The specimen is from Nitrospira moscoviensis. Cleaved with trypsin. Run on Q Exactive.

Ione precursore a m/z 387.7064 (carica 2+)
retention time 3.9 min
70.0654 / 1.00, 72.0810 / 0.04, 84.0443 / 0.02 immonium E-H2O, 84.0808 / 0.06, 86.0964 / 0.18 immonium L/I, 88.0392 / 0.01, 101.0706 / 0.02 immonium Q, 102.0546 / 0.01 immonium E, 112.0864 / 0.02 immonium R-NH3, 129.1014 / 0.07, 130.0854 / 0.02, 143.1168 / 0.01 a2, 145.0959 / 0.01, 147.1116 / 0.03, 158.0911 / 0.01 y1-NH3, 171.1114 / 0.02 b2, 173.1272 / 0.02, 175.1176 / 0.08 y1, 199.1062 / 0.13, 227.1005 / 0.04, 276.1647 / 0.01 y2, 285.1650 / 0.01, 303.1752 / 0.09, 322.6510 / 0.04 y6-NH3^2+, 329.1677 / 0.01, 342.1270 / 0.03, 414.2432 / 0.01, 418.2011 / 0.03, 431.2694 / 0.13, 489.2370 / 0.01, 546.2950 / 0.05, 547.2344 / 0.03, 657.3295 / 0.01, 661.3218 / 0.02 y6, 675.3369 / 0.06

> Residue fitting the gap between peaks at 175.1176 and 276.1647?
They sit 101.0471 apart, and that matches threonine (T) (residue mass 101.0477).

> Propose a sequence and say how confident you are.
LGAQETR
Probability: 95%
Alternative assignments: none